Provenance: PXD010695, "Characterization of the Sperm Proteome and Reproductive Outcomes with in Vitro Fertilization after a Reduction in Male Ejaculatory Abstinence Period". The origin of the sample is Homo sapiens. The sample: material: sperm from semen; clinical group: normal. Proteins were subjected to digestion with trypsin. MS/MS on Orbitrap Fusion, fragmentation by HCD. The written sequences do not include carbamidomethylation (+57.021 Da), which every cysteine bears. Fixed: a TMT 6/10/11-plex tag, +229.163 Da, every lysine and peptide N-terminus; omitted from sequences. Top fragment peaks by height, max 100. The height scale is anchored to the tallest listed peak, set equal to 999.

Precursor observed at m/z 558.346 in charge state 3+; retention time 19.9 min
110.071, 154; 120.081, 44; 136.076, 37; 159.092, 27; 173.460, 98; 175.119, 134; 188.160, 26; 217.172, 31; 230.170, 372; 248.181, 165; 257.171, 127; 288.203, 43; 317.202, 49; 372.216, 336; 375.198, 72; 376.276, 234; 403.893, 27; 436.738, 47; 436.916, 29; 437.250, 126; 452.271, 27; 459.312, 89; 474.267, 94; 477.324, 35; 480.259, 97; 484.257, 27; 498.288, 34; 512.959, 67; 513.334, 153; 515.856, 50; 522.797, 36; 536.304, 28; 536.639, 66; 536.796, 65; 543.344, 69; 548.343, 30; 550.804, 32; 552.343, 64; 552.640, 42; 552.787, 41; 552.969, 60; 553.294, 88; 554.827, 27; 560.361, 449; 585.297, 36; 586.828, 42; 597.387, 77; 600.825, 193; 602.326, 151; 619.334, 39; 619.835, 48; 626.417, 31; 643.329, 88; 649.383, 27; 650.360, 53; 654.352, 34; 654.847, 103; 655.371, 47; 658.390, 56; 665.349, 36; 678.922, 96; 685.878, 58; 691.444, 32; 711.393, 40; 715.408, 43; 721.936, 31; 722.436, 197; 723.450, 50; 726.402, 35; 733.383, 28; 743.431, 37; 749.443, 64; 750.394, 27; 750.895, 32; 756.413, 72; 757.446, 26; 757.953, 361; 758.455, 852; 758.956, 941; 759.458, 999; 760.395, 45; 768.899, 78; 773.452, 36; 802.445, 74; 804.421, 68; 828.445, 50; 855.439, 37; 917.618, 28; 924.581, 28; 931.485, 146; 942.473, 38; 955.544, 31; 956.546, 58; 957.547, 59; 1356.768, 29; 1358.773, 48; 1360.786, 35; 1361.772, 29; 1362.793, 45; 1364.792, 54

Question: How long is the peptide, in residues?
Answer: Residues: 8.

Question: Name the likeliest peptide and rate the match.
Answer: SYYLKPSK
Assignment confidence: almost certain, 99%
Not ruled out: none

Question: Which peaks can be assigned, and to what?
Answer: 560.361 [y3]; 230.170 [intact tag]; 376.276 [y1]; 678.922 [y7++]; 459.312 [y4++]; 643.329 [b3]; 597.387 [y6++]; 756.413 [b4]; 552.343 [precursor-H2O+++]; 515.856 [y5++]; 317.202 [b1]; 136.076 [imm Y]; 917.618 [y4]; 452.271 [a2]; 649.383 [b7++]

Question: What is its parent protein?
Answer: Protein NipSnap homolog 3A (NIPSNAP3A, Q9UFN0), residues 41 to 48.

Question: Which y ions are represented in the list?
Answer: y1, y3, y4, y5, y6 and y7.

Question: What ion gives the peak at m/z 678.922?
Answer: The peak at m/z 678.922 is assigned to y7++, which represents the last 7 residues (YYLKPSK), charge 2+.